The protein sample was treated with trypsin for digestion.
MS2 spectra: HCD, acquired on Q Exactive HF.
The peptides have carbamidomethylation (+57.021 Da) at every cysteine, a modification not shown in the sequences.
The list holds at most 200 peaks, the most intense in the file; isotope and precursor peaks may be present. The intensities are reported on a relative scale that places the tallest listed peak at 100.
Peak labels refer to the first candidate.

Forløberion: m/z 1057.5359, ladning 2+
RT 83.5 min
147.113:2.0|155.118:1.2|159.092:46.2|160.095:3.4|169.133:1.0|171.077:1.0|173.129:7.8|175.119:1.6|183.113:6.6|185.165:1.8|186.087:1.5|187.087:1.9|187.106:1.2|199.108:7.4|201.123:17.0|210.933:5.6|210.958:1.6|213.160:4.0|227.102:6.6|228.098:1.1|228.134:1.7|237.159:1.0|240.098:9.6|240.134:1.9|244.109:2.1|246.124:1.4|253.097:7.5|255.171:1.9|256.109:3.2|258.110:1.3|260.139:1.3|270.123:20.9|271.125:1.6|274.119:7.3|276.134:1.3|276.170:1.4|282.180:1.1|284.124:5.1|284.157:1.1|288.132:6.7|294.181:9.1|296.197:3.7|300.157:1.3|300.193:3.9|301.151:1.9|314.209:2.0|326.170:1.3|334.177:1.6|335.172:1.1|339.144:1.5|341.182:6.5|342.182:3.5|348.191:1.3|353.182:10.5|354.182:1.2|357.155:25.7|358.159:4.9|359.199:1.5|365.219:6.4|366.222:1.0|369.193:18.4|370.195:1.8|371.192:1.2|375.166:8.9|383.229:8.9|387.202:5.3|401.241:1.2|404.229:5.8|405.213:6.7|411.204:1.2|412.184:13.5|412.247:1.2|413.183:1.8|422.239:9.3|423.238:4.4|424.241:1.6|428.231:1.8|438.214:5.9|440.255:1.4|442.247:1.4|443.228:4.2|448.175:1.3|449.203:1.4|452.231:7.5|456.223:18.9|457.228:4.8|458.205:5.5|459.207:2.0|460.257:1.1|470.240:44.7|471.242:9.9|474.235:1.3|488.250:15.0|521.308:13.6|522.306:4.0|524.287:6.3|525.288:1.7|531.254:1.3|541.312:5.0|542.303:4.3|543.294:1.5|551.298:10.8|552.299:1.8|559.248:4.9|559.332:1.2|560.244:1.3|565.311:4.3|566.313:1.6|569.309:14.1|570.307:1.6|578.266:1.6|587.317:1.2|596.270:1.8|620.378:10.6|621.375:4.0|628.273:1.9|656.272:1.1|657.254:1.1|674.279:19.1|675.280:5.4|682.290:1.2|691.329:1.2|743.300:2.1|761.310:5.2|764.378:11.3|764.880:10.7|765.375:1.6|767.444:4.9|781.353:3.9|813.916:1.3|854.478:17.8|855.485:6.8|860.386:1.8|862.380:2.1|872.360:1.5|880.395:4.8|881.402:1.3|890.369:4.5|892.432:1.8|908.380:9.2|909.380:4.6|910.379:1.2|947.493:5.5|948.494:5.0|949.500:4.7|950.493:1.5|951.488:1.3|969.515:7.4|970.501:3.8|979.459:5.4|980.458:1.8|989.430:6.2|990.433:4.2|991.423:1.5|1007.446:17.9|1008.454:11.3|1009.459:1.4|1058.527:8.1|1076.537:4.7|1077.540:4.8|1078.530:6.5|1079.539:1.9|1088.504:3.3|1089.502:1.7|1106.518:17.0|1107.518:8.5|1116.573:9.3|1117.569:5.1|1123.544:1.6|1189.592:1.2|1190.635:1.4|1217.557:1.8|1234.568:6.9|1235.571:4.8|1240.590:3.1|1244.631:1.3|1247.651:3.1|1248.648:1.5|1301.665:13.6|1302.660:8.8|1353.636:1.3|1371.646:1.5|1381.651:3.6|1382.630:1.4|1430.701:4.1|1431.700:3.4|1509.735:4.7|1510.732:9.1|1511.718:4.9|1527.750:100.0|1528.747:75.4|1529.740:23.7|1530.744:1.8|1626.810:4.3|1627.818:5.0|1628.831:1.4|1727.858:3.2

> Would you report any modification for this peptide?
None to report.

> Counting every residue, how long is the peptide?
The peptide has 18 residues.

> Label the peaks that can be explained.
{"147.113": "y1", "294.181": "y2", "422.239": "y3", "521.308": "y4", "620.378": "y5", "767.444": "y6", "854.478": "y7", "1116.573": "y9", "1244.631": "y10", "1301.665": "y11", "1430.701": "y12", "1527.750": "y13", "764.378": "y13++", "1626.810": "y14", "813.916": "y14++", "1727.858": "y15", "201.123": "b2", "387.202": "b3", "488.250": "b4", "587.317": "b5", "276.170": "y2-H2O", "404.229": "y3-H2O", "405.213": "y3-NH3", "1509.735": "y13-H2O", "1510.732": "y13-NH3", "183.113": "b2-H2O", "369.193": "b3-H2O", "470.240": "b4-H2O", "569.309": "b5-H2O", "173.129": "a2", "460.257": "a4", "186.087": "internal-GQ", "199.108": "internal-PE-CO", "227.102": "internal-PE", "228.134": "internal-VQ", "246.124": "internal-SW-CO", "256.109": "internal-SW-H2O", "260.139": "internal-WT-CO", "270.123": "internal-WT-H2O", "274.119": "internal-SW", "276.134": "internal-QF", "284.124": "internal-PEG", "288.132": "internal-WT", "326.170": "internal-VPE", "334.177": "internal-SFV", "357.155": "internal-SWT-H2O", "375.166": "internal-SWT", "412.184": "internal-PEGQ", "449.203": "internal-DSFV", "474.235": "internal-SWTV", "559.248": "internal-PEGQF", "674.279": "internal-PEGQFD", "159.092": "immonium W", "160.095": "immonium W isotope", "271.125": "internal-WT-H2O isotope", "358.159": "internal-SWT-H2O isotope", "370.195": "b3-H2O isotope", "471.242": "b4-H2O isotope", "621.375": "y5 isotope", "675.280": "internal-PEGQFD isotope", "764.880": "y13++ isotope", "765.375": "y13++ 2nd isotope", "855.485": "y7 isotope", "1117.569": "y9 isotope", "1302.660": "y11 isotope", "1431.700": "y12 isotope", "1528.747": "y13 isotope", "1529.740": "y13 2nd isotope", "1530.744": "y13 3rd isotope", "1627.818": "y14 isotope", "1628.831": "y14 2nd isotope"}

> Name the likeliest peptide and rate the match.
LSWTVPEGQFDSFVVQFK
Est. probability: 0.99